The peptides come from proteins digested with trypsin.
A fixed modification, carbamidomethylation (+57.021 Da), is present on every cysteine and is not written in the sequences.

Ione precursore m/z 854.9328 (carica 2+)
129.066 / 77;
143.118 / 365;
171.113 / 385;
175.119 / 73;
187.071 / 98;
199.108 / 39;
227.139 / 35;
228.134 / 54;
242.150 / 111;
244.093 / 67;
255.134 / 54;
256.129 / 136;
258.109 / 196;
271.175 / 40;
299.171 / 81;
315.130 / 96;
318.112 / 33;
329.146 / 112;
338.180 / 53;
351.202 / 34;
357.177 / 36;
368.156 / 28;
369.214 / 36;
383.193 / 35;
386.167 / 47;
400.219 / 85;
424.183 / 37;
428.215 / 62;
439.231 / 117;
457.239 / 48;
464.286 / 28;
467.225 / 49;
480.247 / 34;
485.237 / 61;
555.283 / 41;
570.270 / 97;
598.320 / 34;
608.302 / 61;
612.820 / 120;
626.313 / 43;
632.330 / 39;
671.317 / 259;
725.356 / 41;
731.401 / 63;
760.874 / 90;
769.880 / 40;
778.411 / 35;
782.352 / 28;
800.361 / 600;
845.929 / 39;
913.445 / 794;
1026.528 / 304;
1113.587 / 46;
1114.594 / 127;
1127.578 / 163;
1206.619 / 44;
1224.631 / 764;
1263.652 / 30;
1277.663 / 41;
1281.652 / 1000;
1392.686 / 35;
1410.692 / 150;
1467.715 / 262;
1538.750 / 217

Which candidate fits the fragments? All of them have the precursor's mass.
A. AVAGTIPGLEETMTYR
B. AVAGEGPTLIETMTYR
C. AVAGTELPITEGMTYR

Candidate B, AVAGEGPTLIETMTYR. Number of matched b and y ions: 14 for A, 21 for B and 12 for C.

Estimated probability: 0.99
Matched peaks: 129.07 [AG internal] | 143.12 [a2] | 171.11 [b2] | 175.12 [y1] | 187.07 [GE internal] | 199.11 [PT internal] | 228.13 [VAG internal] | 242.15 [b3] | 244.09 [GEG internal] | 256.13 [GPT internal] | 258.11 [AGE internal] | 271.18 [a4] | 299.17 [b4] | 315.13 [AGEG internal] | 338.18 [y2] | 357.18 [VAGE internal] | 369.21 [GPTL internal] | 400.22 [a5] | 428.22 [b5] | 439.23 [y3] | 457.24 [a6] | 467.23 [b6-H2O] | 485.24 [b6] | 555.28 [y9-H2O²⁺] | 570.27 [y4] | 612.82 [y10²⁺] | 632.33 [y11-H2O²⁺] | 671.32 [y5] | 725.36 [y13-H2O²⁺] | 760.87 [y14-H2O²⁺] | 769.88 [y14²⁺] | 778.41 [b9-H2O] | 782.35 [y6-H2O] | 800.36 [y6] | 845.93 [p-H2O²⁺] | 913.45 [y7] | 1026.53 [y8] | 1127.58 [y9] | 1206.62 [y10-H2O] | 1224.63 [y10] | 1263.65 [y11-H2O] | 1281.65 [y11] | 1392.69 [y12-H2O] | 1410.69 [y12] | 1467.72 [y13] | 1538.75 [y14]